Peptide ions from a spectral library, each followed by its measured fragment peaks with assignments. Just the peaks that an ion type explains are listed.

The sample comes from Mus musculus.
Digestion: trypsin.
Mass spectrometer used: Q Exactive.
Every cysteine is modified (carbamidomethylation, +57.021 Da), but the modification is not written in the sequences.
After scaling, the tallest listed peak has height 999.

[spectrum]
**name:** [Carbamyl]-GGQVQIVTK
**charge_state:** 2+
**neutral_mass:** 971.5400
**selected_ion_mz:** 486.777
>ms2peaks
  72.081 113 immonium V
  84.045 172 immonium Q-17
  86.097 301 immonium L/I
  101.035 607 b(1)
  101.071 476 immonium Q
  129.103 320 y(1)-18
  130.086 187 y(1)-17
  147.113 373 y(1)
  158.056 392 b(2)
  186.087 612 GQ internal
  228.134 139 QV internal
  248.160 999 y(2)
  286.113 824 b(3)
  341.218 198 VQI internal
  347.228 430 y(3)
  385.185 253 b(4)
  399.245 296 y(7)-18^2+
  428.249 147 y(8)-17^2+
  460.313 366 y(4)
  571.345 445 y(5)-17
  588.370 894 y(5)
  687.438 902 y(6)
Confidence: high